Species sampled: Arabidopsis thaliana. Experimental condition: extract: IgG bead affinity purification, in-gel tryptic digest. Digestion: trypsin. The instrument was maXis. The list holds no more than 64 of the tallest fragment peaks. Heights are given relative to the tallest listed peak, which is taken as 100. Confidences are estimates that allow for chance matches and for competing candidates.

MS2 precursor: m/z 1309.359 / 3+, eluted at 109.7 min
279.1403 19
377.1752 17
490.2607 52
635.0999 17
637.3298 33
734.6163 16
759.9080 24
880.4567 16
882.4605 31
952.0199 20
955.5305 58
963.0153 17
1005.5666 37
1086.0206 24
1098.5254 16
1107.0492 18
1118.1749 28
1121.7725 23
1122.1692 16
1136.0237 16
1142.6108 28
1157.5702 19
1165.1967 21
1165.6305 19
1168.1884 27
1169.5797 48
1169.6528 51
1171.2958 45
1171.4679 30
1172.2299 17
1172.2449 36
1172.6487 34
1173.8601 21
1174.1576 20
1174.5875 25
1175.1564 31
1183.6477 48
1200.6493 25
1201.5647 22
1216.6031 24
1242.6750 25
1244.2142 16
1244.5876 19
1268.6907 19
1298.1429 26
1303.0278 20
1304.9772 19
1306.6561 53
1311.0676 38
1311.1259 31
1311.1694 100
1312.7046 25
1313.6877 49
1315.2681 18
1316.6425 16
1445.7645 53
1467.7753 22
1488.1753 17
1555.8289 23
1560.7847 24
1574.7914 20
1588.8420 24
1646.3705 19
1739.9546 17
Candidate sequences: {"LLDPGLGLGAYVDALTAVAVVDELDPEQVLELFLDSR": "possible, 60%"}
Neutral mass: 3925.055 Da
Marked peaks: 1445.7645 [y12+] | 490.2607 [y4+] | 1169.6528 [b12+] | 637.3298 [y5+] | 1560.7847 [y13+] | 377.1752 [y3+] | 1739.9546 [b18+]